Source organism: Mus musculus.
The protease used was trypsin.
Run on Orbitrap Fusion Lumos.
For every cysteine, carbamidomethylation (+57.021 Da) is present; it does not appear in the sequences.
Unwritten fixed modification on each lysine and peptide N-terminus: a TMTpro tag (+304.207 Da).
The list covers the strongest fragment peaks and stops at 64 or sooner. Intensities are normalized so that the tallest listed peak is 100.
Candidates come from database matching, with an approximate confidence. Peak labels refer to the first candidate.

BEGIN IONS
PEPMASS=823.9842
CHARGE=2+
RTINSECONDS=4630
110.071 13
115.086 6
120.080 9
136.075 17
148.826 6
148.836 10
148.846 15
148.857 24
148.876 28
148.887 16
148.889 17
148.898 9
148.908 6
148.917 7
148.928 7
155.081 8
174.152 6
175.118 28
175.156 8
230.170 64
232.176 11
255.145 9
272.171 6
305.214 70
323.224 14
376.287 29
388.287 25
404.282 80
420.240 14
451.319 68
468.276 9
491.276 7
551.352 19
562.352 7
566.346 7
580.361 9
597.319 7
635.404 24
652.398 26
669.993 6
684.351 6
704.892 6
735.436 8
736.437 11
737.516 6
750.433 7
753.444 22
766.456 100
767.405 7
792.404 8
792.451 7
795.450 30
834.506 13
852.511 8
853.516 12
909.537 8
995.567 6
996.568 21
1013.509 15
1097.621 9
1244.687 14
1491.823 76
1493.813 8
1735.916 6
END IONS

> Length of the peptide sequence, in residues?
10 residues in total.

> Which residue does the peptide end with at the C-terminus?
The residue is lysine (K).

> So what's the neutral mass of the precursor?
Computed: 1645.954 Da. Method: (m/z − 1.00728) × 2.

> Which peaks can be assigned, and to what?
  120.080 imm. F
  305.214 tag ion
  376.287 a1
  404.282 b1
  451.319 y1
  551.352 b2
  562.352 y2-H2O
  580.361 y2
  652.398 b3
  735.436 b4-H2O
  753.444 b4
  795.450 y5
  834.506 b5-H2O
  852.511 b5
  909.537 b6
  995.567 y7
  996.568 b7

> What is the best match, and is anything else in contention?
- VFTTVGSAEK | 99%

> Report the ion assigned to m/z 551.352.
The signal at m/z 551.352 is annotated b2: the first 2 residues (VF), charge 1+.

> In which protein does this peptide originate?
Fatty acid synthase (Fasn, P19096), residues 1688 to 1697.